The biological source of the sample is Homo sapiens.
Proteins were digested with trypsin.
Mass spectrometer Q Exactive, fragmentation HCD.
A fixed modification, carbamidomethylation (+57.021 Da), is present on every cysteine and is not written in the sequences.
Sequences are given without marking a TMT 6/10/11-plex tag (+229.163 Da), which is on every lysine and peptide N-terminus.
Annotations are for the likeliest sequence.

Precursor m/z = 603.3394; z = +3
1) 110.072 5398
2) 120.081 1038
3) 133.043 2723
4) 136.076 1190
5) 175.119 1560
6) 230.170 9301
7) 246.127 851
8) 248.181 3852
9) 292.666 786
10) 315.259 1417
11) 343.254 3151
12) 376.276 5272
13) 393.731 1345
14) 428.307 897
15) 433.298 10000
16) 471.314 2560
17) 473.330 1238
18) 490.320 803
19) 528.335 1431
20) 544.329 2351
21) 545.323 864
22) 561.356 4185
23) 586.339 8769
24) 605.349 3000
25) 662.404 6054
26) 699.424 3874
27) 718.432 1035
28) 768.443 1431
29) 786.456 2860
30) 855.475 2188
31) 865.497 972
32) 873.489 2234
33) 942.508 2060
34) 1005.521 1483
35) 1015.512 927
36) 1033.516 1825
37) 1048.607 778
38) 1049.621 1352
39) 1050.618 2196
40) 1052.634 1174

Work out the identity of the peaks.
ion	m/z
y1	376.28
y2	433.30
y3	561.36
y4	662.40
b1	343.25
b2	471.31
b3	586.34
b4	699.42
b5	786.46
b6	873.49
b7	1033.52
y3-NH3	544.33
y7-NH3	1005.52
b5-H2O	768.44
b6-H2O	855.48
b7-H2O	1015.51
a1	315.26
C(cam) immonium	133.04
cleaved tag	230.17

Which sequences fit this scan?
LQDLSSCITQGK
Conf.: 99%

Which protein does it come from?
Protein PML (PML, P29590), residues 383 to 394.